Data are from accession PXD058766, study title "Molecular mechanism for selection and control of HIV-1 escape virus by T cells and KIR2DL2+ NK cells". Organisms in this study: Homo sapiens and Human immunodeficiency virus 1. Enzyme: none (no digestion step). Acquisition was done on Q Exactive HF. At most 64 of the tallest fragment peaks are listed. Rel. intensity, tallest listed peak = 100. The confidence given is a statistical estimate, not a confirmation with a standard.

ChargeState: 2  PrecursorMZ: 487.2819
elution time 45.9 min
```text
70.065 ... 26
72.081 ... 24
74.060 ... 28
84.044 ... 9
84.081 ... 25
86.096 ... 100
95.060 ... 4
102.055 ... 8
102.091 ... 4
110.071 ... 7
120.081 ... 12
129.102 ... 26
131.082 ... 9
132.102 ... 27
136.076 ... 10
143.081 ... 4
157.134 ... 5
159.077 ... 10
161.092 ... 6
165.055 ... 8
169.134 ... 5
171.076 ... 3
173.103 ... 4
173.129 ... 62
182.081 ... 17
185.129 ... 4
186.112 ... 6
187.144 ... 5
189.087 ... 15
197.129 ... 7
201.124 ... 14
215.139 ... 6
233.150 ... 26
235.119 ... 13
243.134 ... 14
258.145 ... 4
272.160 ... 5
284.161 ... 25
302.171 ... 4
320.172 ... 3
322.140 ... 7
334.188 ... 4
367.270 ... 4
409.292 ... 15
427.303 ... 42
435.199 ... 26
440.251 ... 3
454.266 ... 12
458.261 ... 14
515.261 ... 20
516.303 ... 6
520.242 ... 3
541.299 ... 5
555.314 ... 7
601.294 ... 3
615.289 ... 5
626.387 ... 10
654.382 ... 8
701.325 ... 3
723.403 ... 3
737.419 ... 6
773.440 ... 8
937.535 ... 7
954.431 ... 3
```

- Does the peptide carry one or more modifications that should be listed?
  No reportable modification.

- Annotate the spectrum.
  [(70.07, "imm(P)"), (72.08, "imm(V)"), (74.06, "imm(T)"), (84.04, "imm(E-H2O)"), (84.08, "imm(K-NH3)"), (86.10, "imm(L/I)"), (102.06, "imm(E)"), (132.10, "y1+"), (161.09, "ST-CO internal"), (169.13, "PV-CO internal"), (171.08, "ST-H2O internal"), (173.13, "a2+"), (189.09, "ST internal"), (197.13, "PV internal"), (201.12, "b2+"), (215.14, "y2-H2O+"), (233.15, "y2+"), (258.15, "KE internal"), (284.16, "PVS internal"), (302.17, "y3-H2O+"), (440.25, "b4-H2O+"), (454.27, "KEPV internal"), (458.26, "b4+"), (516.30, "y5+"), (555.31, "b5+"), (626.39, "a6+"), (654.38, "b6+"), (723.40, "b7-H2O+"), (773.44, "y7+")]

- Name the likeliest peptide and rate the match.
  SIKEPVSTL
Chance of being right: 99%

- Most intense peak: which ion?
  Peak at m/z 86.096, assigned imm(L/I): the immonium ion of leucine or isoleucine.

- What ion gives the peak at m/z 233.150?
  At m/z 233.150: y2+, corresponding to the last 2 residues (TL), charge 1+.

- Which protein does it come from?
  Pleckstrin homology domain-containing family A member 3 (PLEKHA3, Q9HB20, Homo sapiens), residues 224 to 232.

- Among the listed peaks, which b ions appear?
  b2, b4, b5 and b6.